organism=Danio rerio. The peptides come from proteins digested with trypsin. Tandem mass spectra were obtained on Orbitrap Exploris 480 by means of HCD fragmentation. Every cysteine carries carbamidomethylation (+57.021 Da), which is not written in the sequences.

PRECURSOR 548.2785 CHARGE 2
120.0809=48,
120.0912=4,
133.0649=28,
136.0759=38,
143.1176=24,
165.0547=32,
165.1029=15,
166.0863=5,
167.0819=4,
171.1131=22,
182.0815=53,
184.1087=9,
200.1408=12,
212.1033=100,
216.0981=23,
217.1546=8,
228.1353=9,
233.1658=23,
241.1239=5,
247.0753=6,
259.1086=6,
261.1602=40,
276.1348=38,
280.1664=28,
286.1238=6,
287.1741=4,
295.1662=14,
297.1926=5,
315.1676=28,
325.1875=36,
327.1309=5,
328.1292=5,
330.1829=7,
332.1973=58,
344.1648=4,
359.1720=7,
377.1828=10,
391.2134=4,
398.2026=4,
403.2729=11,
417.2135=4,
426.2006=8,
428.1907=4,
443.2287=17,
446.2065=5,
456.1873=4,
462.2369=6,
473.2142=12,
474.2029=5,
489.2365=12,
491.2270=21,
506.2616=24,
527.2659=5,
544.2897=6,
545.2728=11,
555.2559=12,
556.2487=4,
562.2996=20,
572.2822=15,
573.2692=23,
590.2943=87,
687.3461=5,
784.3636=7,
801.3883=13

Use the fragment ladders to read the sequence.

The precursor ion (m/z 548.2785, charge 2+) has a neutral mass of 1094.542 Da.

With water plus a proton (19.018) as the starting point, the y ladder from the C-terminus reads:
y1 182.0815: +163.0637 = Y
y2 295.1662: +113.0847 = L/I
y4 506.2616: +211.0954 = a gap that could be N + P
Last y -> MH+ (whole peptide): 589.29 = a gap that this step does not resolve

From the N-terminus, the b series, with one proton (1.007) as its origin:
b2 276.1348: +275.1275 = a gap that could be F + Q, or K + M(+15.99)
b3 377.1828: +101.0480 = T
b4 491.2270: +114.0442 = N
b5 590.2943: +99.0673 = V
b6 687.3461: +97.0518 = P
b7 801.3883: +114.0422 = N
The whole peptide (MH+ - H2O) lies 276.15 above the last b ion, matching a gap that could be L/I + Y

From these steps alone: [275.1275 Da]TNVPNLY. Leu and Ile weigh the same, so both are written L.

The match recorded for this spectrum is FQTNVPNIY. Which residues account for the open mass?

Gap 275.1275 -> FQ (275.127)
The peptide's calculated mass is 1094.540 Da.

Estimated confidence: confident
Fragment matches: b5 at 590.2943, y1 at 182.0815, immonium F at 120.0809, immonium Y at 136.0759, b2 at 276.1348, int. PNI at 325.1875, int. TNV at 315.1676, y4 at 506.2616, b5-NH3 at 573.2692, b4 at 491.2270, a5 at 562.2996, int. QTNV at 443.2287, b5-H2O at 572.2822, y2 at 295.1662, b7 at 801.3883, b4-H2O at 473.2142, y4-NH3 at 489.2365, b3 at 377.1828, b3-H2O at 359.1720, b7-NH3 at 784.3636, b2-NH3 at 259.1086, b6 at 687.3461, b4-NH3 at 474.2029